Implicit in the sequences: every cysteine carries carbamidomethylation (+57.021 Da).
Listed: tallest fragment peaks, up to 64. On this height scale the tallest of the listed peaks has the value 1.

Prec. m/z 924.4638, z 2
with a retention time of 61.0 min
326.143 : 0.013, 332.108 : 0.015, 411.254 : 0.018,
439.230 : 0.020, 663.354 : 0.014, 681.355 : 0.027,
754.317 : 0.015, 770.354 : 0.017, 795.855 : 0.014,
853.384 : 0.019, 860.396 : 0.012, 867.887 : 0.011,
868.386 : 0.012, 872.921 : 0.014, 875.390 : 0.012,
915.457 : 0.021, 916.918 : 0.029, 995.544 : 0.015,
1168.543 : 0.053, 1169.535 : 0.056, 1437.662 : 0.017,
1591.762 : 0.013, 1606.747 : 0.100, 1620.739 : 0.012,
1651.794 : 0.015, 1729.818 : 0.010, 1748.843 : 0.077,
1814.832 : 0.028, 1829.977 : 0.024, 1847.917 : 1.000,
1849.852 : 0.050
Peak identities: b4+ (411.254); y6+ (754.317); y7+ (853.384); prec-H2O++ (915.457); b10+ (995.544); y13+ (1437.662); y15+ (1651.794); y16+ (1748.843); prec+ (1847.917)
Likeliest peptide: VPITGPTTEVVFNECGK
Certainty: 90%
Modified residues: only the fixed ones; Chemical formula: C81H130N20O27S; Calculated mass: 1846.9135 Da; Mass error: -0.2 ppm; Matched intensity: 68%; Backbone bonds with an ion: 5 of 16; Order not shown by the fragments: I3-T4, G5-V10, F12-K17

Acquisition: The proteins underwent trypsin digestion. Instrument used: timsTOF Pro.